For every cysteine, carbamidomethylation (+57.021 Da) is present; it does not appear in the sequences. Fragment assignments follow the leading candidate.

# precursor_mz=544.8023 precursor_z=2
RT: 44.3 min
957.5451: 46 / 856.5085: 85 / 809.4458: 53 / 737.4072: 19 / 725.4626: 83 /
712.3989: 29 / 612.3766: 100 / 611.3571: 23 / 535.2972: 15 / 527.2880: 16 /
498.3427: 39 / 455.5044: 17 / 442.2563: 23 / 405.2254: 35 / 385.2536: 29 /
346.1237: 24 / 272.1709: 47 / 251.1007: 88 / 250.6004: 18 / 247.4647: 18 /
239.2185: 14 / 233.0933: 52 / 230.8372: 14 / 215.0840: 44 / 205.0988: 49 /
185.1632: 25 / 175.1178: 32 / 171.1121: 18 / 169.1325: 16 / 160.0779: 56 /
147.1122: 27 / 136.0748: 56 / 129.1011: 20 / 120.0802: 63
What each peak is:
  175.1178 y1
  205.0988 a2
  215.0840 b2-H2O
  233.0933 b2
  272.1709 y2
  346.1237 b3-H2O
  385.2536 y3
  498.3427 y4
  612.3766 y5
  725.4626 y6
  856.5085 y7
  957.5451 y8
Best hit: MTMLNILPR
Probability correct: 0.99
Error: +1.7 ppm; Cleavages seen: 8 of 8; Residues whose order the peaks leave open: none

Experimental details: The peptides result from digestion with trypsin. Peptides were fragmented with HCD and the spectra were recorded on Orbitrap Exploris 480.